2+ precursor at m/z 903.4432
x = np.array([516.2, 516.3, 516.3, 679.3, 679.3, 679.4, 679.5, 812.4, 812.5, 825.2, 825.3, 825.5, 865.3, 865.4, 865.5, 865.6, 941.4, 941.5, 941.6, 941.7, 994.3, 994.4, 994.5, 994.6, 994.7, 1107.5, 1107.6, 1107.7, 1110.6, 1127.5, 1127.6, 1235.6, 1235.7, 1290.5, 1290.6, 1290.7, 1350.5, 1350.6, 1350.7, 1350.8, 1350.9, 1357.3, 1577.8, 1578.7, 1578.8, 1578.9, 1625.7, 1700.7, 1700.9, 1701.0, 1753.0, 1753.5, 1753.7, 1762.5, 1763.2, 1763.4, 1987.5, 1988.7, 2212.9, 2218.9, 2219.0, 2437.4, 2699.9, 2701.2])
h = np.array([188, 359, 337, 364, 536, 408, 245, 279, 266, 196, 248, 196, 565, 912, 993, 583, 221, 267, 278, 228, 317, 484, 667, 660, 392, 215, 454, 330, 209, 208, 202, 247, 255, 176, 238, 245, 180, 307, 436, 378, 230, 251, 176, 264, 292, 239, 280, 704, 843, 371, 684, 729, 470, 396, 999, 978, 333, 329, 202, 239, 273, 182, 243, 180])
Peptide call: NIDIDQLEWYNNLR, 90%
Theoretical neutral mass: 1804.8744 Da; Mass error: -1.4 ppm; Intensity explained: 22%; Bond coverage: 8 of 13; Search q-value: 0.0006; Observed mass: 1804.872 Da
Peak identities:
516.3	y4
679.3	y5
812.4	b7
865.5	y6
941.6	b8
994.5	y7
1107.6	y8
1110.6	b9-NH3
1127.5	b9
1235.7	y9
1290.7	b10
1350.7	y10
1578.8	y12

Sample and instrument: The study covers Mycoplasmoides genitalium G37 and Mycoplasma mycoides subsp. capri str. GM12. Sample conditions: strain: JCVI-Syn3A; material: membrane-enriched cell fraction; genotype: synthetic minimal genome; medium: SP4 medium with 3 mg/mL maltose; time: stationary phase; extract: trypsin/Lys-C digest, C18 cleanup. Digest: trypsin. Acquisition was done on LTQ Orbitrap Velos Pro. Low-resolution MS/MS; allow 0.5 m/z on fragment masses.